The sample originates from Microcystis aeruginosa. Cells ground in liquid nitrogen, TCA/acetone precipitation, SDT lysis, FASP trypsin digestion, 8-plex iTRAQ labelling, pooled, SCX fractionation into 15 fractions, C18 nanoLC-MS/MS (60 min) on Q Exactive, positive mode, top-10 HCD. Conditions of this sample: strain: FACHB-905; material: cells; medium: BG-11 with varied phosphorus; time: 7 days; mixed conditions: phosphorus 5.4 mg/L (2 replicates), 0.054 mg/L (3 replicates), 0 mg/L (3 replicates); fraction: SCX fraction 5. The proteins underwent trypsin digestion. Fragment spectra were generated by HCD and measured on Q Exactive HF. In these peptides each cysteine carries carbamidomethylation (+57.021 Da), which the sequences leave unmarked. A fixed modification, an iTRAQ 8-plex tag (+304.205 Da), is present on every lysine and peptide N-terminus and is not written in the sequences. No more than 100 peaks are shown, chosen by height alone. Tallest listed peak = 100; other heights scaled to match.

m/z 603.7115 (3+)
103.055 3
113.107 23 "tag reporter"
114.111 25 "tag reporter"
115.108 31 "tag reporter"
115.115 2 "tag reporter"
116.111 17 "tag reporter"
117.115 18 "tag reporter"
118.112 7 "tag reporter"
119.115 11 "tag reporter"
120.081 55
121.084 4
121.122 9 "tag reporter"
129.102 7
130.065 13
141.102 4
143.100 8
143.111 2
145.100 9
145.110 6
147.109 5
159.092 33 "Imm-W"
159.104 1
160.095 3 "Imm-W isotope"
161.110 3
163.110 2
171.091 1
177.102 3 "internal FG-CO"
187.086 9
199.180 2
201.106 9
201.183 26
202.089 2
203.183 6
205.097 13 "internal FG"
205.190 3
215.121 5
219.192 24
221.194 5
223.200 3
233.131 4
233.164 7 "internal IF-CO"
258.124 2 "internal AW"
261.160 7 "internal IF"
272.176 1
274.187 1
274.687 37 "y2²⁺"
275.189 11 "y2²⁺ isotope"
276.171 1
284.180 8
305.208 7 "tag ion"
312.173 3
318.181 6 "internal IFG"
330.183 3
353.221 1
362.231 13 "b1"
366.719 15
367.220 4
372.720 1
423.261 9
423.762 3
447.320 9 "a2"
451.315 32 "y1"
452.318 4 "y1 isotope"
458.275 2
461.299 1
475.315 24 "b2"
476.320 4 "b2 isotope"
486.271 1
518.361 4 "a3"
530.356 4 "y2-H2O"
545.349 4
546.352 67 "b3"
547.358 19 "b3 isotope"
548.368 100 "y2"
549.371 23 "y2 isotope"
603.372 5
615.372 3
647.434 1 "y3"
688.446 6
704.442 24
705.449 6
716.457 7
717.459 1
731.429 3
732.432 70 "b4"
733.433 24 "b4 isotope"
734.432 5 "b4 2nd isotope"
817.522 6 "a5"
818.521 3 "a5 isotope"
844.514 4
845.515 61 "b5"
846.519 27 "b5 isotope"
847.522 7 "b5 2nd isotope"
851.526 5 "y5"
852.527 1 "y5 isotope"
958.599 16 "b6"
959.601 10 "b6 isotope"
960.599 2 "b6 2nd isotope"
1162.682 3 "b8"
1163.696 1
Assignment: GLAWLIFGVPK
Probability correct: 99%
Cleavages seen: 9 of 10 | Protein match: Ferredoxin--NADP reductase (petH, B0JT35) | Organism: Microcystis aeruginosa | Measured neutral mass: 1808.113 Da